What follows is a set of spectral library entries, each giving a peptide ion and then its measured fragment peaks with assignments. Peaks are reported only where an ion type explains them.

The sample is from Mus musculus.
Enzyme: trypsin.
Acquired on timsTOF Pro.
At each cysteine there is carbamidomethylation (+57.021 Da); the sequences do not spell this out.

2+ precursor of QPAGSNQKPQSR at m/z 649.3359
390.216/5 = y3
470.239/5 = y4-NH3
487.261/35 = y4
555.250/4 = b6
615.352/6 = y5
666.284/3 = b7-NH3
743.407/3 = y6
857.459/4 = y7
944.489/3 = y8
984.484/9 = y9-NH3
1001.517/12 = y9
1055.527/4 = y10-NH3
1072.547/16 = y10
1169.609/17 = y11
1297.658/100 = precursor
Certainty: 99%